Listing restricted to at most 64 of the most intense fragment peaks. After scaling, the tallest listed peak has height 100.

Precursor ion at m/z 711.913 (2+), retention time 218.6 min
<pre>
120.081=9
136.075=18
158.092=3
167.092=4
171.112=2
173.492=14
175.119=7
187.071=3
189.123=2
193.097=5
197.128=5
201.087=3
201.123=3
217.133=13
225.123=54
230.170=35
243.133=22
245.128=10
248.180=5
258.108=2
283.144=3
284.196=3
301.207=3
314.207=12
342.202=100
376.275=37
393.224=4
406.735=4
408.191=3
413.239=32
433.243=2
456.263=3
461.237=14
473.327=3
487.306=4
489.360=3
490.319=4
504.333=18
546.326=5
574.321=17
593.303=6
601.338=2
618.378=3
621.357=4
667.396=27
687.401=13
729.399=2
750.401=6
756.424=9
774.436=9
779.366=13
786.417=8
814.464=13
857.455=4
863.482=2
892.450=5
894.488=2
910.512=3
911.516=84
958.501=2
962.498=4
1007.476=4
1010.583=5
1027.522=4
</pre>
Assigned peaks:
- 342.202: b3
- 911.516: y5
- 225.123: b2-H2O
- 376.275: y1
- 230.170: intact tag
- 413.239: b4
- 667.396: y3
- 243.133: b2
- 136.075: immonium Y
- 504.333: y2
- 217.133: internal-PF-CO
- 814.464: y4
- 314.207: a3
- 245.128: internal-PF
- 120.081: immonium F
- 756.424: b7
- 197.128: internal-VP
- 1010.583: y6
- 487.306: y2-NH3
- 408.191: internal-PFY
- 456.263: y5^2
- 284.196: internal-LVA
- 171.112: internal-VA
- 894.488: y5-NH3
Shortlist:
1. [Acetyl]-SLVAVPFYQK[TMT6plex], 99%
Modifications: acetylation on the N-terminus and a TMT 6/10/11-plex tag on K10 | Monoisotopic mass: 1421.8121 Da | Explained intensity: 71% | Cleavages seen: 8 of 9 | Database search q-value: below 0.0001
Likely co-fragmented peptide: [TMT6plex]-AC[Carbamidomethyl]LISMGYDLGEAEFAR, charge 3, m/z 711.35; its peaks: y1 175.119, y3 393.224, b2 461.237, b3 574.321, y5 593.303, b4 687.401, b5 774.436, y7 779.366, y8 892.450, b7 962.498, y9 1007.476

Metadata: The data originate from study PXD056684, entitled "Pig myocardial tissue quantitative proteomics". Sample origin: Sus scrofa domesticus. The study asks how low cumulative doses of doxorubicin affect the myocardium of pigs with pre-existing left ventricular pressure overload from aortic banding. Sixteen pigs were split into control, doxorubicin, banding and banding plus doxorubicin groups, and the heart tissue was analysed by TMT10plex quantitative proteomics, with groups mixed within each multiplex run. Conditions of this sample: strain: Large White; material: myocardial tissue. enzyme=trypsin. Mass spectrometer Orbitrap Fusion, fragmentation HCD.